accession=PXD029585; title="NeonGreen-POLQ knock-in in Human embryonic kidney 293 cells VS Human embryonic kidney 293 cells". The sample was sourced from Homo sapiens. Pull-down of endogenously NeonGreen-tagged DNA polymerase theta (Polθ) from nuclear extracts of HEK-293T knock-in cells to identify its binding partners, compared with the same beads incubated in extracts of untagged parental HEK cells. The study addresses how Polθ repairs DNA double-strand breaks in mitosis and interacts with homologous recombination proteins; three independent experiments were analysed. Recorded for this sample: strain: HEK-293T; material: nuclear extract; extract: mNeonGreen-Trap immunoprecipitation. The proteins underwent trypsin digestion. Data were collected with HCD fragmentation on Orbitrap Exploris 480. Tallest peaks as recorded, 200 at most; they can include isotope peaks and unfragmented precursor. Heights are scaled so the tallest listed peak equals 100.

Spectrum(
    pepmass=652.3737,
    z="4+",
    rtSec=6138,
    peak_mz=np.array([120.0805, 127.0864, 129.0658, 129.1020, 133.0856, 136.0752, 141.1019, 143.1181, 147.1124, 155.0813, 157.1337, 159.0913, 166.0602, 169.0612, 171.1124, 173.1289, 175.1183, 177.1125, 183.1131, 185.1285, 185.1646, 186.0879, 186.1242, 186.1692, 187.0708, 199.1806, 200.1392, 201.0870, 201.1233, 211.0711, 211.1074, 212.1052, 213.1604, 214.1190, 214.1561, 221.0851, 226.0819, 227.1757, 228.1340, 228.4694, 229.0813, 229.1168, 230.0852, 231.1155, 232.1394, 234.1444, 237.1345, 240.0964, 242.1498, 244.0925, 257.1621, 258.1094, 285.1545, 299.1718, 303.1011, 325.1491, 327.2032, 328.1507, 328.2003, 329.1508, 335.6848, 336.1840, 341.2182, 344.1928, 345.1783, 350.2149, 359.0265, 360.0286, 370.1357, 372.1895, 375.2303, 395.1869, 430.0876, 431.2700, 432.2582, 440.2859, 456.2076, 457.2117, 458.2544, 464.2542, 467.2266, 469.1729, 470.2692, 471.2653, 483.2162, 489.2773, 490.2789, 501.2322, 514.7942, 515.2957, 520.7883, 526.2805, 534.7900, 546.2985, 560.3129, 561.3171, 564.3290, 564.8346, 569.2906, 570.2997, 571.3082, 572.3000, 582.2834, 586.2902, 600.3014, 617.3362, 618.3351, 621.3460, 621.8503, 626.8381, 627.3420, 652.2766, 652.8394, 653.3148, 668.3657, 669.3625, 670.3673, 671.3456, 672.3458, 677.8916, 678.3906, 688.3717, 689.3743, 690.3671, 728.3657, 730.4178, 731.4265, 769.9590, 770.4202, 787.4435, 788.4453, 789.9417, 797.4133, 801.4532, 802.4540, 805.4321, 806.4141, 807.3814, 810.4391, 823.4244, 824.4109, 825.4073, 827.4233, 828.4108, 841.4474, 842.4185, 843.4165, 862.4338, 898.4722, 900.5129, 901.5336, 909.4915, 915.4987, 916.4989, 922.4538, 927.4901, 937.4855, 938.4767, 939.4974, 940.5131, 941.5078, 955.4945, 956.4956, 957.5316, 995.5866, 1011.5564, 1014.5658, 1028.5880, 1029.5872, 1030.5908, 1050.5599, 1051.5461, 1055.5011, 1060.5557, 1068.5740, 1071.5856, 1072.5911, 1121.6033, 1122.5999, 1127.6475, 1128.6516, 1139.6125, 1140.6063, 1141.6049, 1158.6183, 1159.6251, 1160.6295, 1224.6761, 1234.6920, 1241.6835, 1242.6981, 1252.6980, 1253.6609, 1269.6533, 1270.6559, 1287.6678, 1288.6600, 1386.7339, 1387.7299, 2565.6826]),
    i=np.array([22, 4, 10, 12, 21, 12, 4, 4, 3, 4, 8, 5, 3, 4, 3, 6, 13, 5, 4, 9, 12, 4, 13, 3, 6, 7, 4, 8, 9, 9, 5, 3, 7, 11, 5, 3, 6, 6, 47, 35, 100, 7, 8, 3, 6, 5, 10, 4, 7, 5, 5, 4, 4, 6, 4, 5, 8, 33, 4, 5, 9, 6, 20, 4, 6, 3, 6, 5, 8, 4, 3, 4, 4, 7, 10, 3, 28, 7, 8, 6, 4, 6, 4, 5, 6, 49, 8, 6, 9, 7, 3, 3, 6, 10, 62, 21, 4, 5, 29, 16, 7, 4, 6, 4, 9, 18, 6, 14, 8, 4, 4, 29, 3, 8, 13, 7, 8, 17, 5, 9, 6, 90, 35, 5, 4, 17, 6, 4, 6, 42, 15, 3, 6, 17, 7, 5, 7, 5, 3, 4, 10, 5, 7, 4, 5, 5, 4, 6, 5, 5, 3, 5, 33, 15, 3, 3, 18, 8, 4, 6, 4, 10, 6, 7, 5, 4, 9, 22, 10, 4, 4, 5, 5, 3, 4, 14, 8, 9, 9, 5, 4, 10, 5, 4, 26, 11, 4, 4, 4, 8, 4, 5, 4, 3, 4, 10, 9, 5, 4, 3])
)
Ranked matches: {"EGANINRSLLALINVLNALADAKGR": "very strong, 99%"}
Modifications: none
Molecular formula: C112H196N36O35
Monoisotopic mass: 2605.4664 Da
Mass error: -0.3 ppm
Intensity explained: 25%
Bond coverage: 17 of 24
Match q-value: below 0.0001
Species: Homo sapiens
Measured neutral mass: 2605.466 Da
What each peak is: 169.06 b2-H2O+, 175.12 y1+, 187.07 b2+, 232.14 y2+, 240.10 b3-H2O+, 257.16 int(AKG), 258.11 b3+, 299.17 int(ANI), 327.20 int(INV), 341.22 int(LIN), 372.19 int(DAKG), 431.27 y4+, 440.29 int(LINV), 458.25 y9++, 467.23 b5-H2O+, 471.27 int(INRS), 514.79 y10++, 515.30 y10++ 13C, 526.28 b10-NH3++, 534.79 b10++, 546.30 y5+, 564.33 y11++, 564.83 y11++ 13C, 600.30 y6-NH3+, 617.34 y6+, 618.34 y6+ 13C, 621.35 y12++, 621.85 y12++ 13C, 677.89 y13++, 678.39 y13++ 13C, 730.42 y7+, 731.43 y7+ 13C, 769.96 y15++, 789.94 b15++, 801.45 y8+, 802.45 y8+ 13C, 898.47 y9-NH3+, 915.50 y9+, 916.50 y9+ 13C, 937.49 b9-H2O+, 955.49 b9+, 956.50 b9+ 13C, 1011.56 y10-NH3+, 1028.59 y10+, 1029.59 y10+ 13C, 1030.59 y10+ 13C2, 1050.56 b10-H2O+, 1051.55 b10-NH3+, 1068.57 b10+, 1121.60 b11-H2O+, 1122.60 b11-H2O+ 13C, 1127.65 y11+, 1128.65 y11+ 13C, 1139.61 b11+, 1140.61 b11+ 13C, 1141.60 b11+ 13C2, 1224.68 y12-NH3+, 1234.69 b12-H2O+, 1241.68 y12+, 1252.70 b12+